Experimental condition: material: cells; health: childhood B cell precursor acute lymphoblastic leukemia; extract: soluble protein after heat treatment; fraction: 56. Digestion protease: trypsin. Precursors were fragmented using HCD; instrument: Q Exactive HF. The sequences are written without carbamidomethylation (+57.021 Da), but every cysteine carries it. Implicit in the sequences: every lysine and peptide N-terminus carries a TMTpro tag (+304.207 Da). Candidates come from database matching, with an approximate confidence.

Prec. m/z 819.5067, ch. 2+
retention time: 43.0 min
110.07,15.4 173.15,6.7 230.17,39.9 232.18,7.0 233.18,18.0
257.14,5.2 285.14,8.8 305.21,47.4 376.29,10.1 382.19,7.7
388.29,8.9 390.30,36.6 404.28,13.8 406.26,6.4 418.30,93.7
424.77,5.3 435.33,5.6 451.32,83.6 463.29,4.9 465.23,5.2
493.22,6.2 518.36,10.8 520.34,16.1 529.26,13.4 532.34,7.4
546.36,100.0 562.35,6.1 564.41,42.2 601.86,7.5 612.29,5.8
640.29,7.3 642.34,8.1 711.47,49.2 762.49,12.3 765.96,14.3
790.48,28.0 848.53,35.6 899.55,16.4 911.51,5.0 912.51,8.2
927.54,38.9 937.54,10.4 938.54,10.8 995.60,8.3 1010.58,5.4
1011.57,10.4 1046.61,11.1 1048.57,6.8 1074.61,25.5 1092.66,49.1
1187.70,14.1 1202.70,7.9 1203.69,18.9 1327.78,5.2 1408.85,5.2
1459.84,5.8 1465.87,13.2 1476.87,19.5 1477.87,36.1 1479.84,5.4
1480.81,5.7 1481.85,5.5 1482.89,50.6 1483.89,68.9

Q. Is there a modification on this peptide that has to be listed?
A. Nope.

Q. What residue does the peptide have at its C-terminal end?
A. Lysine [K].

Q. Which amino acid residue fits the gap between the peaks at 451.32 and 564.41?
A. The separation is 113.09, consistent with leucine or isoleucine (L/I) at residue mass 113.08.

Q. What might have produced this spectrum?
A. IQPFHFIK - 0.99

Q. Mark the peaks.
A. 451.32 y1+, 564.41 y2+, 711.47 y3+, 848.53 y4+, 424.77 y4++, 995.60 y5+, 1092.66 y6+, 418.30 b1+, 546.36 b2+, 790.48 b4+, 927.54 b5+, 1074.61 b6+, 1187.70 b7+, 1203.69 y7-NH3+, 390.30 a1+, 518.36 a2+, 762.49 a4+, 899.55 a5+, 1046.61 a6+, 257.14 internal FH-CO, 285.14 internal FH, 382.19 internal PFH, 529.26 internal PFHF, 642.34 internal PFHFI, 110.07 H immonium, 305.21 tag ion

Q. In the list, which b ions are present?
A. b1, b2, b4, b5, b6 and b7.

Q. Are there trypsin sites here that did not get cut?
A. No.

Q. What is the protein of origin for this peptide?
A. F-box only protein 22 (FBXO22, Q8NEZ5), residues 187 to 194.